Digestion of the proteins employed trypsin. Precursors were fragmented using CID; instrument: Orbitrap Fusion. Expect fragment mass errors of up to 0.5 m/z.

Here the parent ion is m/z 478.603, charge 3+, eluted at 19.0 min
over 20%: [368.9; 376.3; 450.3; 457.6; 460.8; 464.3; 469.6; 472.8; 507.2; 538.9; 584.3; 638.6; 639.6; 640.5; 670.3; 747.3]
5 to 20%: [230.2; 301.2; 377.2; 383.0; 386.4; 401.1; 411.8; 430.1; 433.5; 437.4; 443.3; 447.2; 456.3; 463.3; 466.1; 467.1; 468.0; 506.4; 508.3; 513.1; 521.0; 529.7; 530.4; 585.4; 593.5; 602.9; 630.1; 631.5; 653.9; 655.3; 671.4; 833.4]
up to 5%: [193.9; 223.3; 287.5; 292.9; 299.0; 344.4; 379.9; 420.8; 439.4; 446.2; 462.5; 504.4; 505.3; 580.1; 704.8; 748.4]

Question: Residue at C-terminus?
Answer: It is lysine (K).

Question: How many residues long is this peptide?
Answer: The peptide has 7 residues.

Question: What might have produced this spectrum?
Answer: (+229.16)-RSQYYMK(+229.16) [near certain]

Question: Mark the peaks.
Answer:
y1: 376.3
y2: 507.2
y3: 670.3
y4: 833.4
b1: 386.4
b4++: 383.0
b5++: 464.3
b6++: 529.7
b3-NH3: 584.3
precursor-H2O+++: 472.8
y1 isotope: 377.2
y2 isotope: 508.3
b3-NH3 isotope: 585.4
y3 isotope: 671.4

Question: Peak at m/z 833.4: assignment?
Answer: mz=833.4; ion=y4; description=the last 4 residues (YYMK), charge 1+

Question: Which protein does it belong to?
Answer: Nuclear cap-binding protein subunit 3 (NCBP3, Q53F19), residues 276 to 282.

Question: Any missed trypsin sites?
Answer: The sequence shows 1: after R1.

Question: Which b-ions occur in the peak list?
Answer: b1, b4, b5 and b6.